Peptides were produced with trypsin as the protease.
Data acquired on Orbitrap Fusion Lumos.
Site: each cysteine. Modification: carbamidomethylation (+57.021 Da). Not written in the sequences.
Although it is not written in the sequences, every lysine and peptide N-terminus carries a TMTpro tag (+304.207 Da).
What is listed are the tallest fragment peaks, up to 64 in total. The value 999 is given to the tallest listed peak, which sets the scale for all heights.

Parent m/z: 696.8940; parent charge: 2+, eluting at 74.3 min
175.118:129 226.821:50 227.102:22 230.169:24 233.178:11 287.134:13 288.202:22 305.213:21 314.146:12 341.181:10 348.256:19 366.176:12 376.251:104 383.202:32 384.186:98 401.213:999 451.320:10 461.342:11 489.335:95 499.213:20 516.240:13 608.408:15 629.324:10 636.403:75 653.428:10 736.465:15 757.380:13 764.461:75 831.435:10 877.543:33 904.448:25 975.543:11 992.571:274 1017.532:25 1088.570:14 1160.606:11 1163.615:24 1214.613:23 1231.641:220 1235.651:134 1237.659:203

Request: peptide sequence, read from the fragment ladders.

The precursor sits at m/z 696.8940 with charge 2+, so the neutral mass is 1391.773 Da.

y series (read from the C-terminus; start 19.018, water plus a proton):
y1 175.118: +156.100 = R
y3 401.213: +226.095 = a gap, perhaps E + P
y4 516.240: +115.027 = D
y5 629.324: +113.084 = L/I
y6 757.380: +128.056 = Q
y7 904.448: +147.068 = F
y8 1017.532: +113.084 = L/I
The last y ion falls 375.25 short of MH+, which corresponds to A with the terminal +304.21

b-ion series, N-terminus onward, starting at 1.007 (a proton):
b1 376.251: +375.244 = A with the terminal +304.21
b2 489.335: +113.084 = L/I
b3 636.403: +147.068 = F
b4 764.461: +128.058 = Q
b5 877.543: +113.082 = L/I
b6 992.571: +115.028 = D
End of the b ladder to MH+ - H2O: 382.20 = a gap, not read here

Partial sequence: ALFQLD[gap 226.095]R. Leu and Ile weigh the same, so both are written L.

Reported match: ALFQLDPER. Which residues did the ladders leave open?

PE accounts for the 226.095 gap (calc. 226.095).
The whole peptide comes to 1391.773 Da, against 1391.773 measured.

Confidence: confident, 99%
What each peak is: 175.118 [y1], 401.213 [y3], 516.240 [y4], 629.324 [y5], 757.380 [y6], 904.448 [y7], 1017.532 [y8], 376.251 [b1], 489.335 [b2], 636.403 [b3], 764.461 [b4], 877.543 [b5], 992.571 [b6], 287.134 [y2-NH3], 383.202 [y3-H2O], 384.186 [y3-NH3], 499.213 [y4-NH3], 975.543 [b6-NH3], 348.256 [a1], 461.342 [a2], 608.408 [a3], 736.465 [a4], 227.102 [int(PE)], 305.213 [intact tag]